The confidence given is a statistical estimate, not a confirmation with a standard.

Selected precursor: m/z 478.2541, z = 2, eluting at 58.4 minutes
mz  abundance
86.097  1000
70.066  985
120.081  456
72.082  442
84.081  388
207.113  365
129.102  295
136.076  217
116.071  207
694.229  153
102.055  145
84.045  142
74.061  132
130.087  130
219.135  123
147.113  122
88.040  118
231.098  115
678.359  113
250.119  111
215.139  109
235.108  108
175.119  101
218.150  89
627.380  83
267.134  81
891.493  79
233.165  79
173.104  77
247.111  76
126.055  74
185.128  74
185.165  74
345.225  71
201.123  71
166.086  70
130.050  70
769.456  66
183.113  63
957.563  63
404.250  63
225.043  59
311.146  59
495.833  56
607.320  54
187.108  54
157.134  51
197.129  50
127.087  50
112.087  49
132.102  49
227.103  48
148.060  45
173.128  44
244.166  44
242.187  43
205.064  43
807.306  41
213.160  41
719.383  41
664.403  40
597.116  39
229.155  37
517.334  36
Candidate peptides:
  M[Oxidation]GSFLSVAK (0.75)
  other (0.25)
Precursor neutral mass: 954.494 Da
Assignments: Imm-V (72.082), Imm-K-NH3 (84.081), Imm-L/I (86.097), Imm-F (120.081), y1-H2O (129.102), y1-NH3 (130.087), y1 (147.113), y2-NH3 (201.123), b2 (205.064), y2 (218.150), y4 (404.250), y5 (517.334), y6 (664.403)

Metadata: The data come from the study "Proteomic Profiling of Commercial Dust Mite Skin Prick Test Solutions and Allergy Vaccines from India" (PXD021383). Commercial skin prick test solutions and allergy vaccines for dust mite allergy sold in India were profiled by shotgun proteomics to check their allergen and protein content. The sample: extract: tryptic digest. Proteolysis was carried out with trypsin. Spectra were acquired on Q Exactive.